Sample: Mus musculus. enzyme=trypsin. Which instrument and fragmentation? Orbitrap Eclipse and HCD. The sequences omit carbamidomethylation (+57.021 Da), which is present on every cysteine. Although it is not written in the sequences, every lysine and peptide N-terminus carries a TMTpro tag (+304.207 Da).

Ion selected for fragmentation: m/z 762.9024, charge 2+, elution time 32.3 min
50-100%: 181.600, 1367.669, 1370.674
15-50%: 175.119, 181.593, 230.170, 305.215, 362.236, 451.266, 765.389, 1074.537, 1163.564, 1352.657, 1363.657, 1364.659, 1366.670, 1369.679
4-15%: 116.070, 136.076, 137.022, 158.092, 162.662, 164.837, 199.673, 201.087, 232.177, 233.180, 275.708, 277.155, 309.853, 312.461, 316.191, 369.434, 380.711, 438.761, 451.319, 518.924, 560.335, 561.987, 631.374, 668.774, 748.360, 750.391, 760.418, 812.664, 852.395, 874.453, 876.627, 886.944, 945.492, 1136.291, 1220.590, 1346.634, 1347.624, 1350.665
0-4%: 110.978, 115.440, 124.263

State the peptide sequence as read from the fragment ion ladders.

For the precursor at m/z 762.9024 in charge state 2+, the neutral mass is 1523.790 Da.

y ladder from the C-terminus, baseline water + proton = 19.018:
y1 175.119: +156.101 = R
y3 451.266: +276.147 = perhaps L/I + Y (order unknown)
y? 765.389: +314.123 = perhaps Q + W (order unknown)
y? 1163.564: +398.175 = unidentified residues
MH+ minus the last y ion: 361.23 = G with the terminal +304.21

b ladder from the N-terminus, baseline proton = 1.007:
b1 362.236: +361.229 = G with the terminal +304.21
b3 560.335: +198.099 = perhaps P + T (order unknown)
b4 631.374: +71.039 = A
b5 760.418: +129.044 = E
b6 874.453: +114.035 = N
b7 945.492: +71.039 = A
b8 1074.537: +129.045 = E
MH+ less water exceeds the last b ion by 432.25, corresponding to unidentified residues

Combined: G[198.099]AENAE[276.147]R. These steps give only the mass of each gap.

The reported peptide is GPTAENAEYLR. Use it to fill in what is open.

198.099 = PT (calculated 198.100)
276.147 = YL (calculated 276.147)
Its calculated mass is 1523.790 Da, and the precursor gives 1523.790.

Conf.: 99%
Fragment annotation:
175.119  y1
451.266  y3
305.215  whole tag
1163.564  y10
362.236  b1
1074.537  b8
765.389  y6
760.418  b5
631.374  b4
748.360  y6-NH3
560.335  b3
158.092  y1-NH3
136.076  immonium Y
945.492  b7
874.453  b6